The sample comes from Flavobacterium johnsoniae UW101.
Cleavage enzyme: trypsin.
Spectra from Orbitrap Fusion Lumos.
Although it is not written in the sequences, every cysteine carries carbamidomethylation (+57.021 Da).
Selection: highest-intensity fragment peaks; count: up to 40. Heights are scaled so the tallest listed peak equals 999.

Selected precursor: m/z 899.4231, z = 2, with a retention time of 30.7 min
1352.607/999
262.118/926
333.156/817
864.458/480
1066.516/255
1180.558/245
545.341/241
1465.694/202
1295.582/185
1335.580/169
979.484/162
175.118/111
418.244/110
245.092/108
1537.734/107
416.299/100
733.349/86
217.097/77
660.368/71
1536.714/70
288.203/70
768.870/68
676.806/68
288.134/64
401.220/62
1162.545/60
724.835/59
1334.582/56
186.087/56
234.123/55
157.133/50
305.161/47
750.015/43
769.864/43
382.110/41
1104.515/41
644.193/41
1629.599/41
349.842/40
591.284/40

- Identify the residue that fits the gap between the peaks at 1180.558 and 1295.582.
  The gap comes to 115.024. The residue that fits is aspartate (D), residue mass 115.027.

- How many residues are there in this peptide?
  It contains 16 residues.

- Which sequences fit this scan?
  FNAIGDNSDGFDEKLR (99%)

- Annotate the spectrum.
  175.118 -> y1 | 288.203 -> y2 | 416.299 -> y3 | 545.341 -> y4 | 660.368 -> y5 | 864.458 -> y7 | 979.484 -> y8 | 1066.516 -> y9 | 1180.558 -> y10 | 1295.582 -> y11 | 1352.607 -> y12 | 676.806 -> y12++ | 1465.694 -> y13 | 733.349 -> y13++ | 768.870 -> y14++ | 262.118 -> b2 | 333.156 -> b3 | 1162.545 -> y10-H2O | 1335.580 -> y12-NH3 | 724.835 -> y13-NH3++ | 245.092 -> b2-NH3 | 234.123 -> a2 | 305.161 -> a3 | 186.087 -> NA internal

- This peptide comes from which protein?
  YD repeat protein (Fjoh_0606, A5FMC0), residues 1067 to 1082.

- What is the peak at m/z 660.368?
  m/z 660.368 is assigned as y5, that is, the last 5 residues (DEKLR), charge 1+.

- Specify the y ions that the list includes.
  y1, y2, y3, y4, y5, y7, y8, y9, y10, y11, y12, y13 and y14.

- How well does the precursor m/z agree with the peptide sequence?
  -0.7 ppm, based on a calculated m/z of 899.4237.